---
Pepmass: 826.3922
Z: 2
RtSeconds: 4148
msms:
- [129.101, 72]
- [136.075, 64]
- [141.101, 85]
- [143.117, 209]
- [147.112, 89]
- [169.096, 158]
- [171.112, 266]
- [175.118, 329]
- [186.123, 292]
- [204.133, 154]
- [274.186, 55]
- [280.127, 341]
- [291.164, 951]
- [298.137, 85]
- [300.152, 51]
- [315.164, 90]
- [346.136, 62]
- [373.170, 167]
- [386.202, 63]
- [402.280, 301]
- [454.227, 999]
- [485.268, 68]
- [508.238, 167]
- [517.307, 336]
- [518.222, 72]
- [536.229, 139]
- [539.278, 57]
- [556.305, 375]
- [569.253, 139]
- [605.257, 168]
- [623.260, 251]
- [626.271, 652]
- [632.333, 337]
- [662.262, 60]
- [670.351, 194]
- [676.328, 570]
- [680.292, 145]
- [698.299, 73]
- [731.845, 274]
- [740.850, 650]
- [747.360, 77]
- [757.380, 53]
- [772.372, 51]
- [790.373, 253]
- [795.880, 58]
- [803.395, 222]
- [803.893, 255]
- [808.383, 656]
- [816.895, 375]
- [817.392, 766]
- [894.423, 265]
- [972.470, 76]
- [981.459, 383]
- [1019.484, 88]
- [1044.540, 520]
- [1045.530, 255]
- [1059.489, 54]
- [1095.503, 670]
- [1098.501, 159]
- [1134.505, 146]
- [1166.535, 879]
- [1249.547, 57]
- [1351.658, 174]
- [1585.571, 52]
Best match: AVEK(cm)ANSFDDDKVR [0.75]
Observed mass: 1650.770 Da
Peak labels: 143.117 [a2] | 171.112 [b2] | 175.118 [y1] | 274.186 [y2] | 300.152 [b3] | 402.280 [y3] | 517.307 [y4] | 539.278 [b5-H2O] | 632.333 [y5] | 747.360 [y6] | 817.392 [prec-H2O^2+] | 894.423 [y7] | 981.459 [y8] | 1095.503 [y9] | 1166.535 [y10]

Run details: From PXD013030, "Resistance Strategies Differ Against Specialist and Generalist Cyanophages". Sample conditions: organism: Synechococcus; treatment: cyanophage infection. Digestion protease: trypsin. The peptide ions were fragmented by HCD; the mass spectrometer was Q Exactive.